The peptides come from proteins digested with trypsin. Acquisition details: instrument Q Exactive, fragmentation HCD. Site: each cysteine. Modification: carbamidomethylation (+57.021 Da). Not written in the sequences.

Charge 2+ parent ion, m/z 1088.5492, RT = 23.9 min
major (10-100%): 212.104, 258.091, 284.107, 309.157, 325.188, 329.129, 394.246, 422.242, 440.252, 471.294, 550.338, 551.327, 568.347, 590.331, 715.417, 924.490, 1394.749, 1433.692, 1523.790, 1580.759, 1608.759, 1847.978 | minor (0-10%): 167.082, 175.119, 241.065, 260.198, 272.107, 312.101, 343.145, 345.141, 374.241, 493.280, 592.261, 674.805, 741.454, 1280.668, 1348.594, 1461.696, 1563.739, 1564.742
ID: CPAPNLEGGPSVFIFPPNIK with a sodium ion in place of a proton (+21.982 Da) (unlocalised)
Posterior probability: 0.40
Marked peaks:
y2	260.198
y3	374.241
y4	471.294
y5	568.347
y6	715.417
y14	1523.790
y17	1847.978
y17++	924.490
b2	258.091
b3	329.129
b13	1348.594
b14	1461.696
b15	1608.759
y5-NH3	551.327
a14	1433.692
a15	1580.759
int. PN	212.104
int. PPN	309.157
int. PNL	325.188
int. PPNI	422.242
int. PAPNL	493.280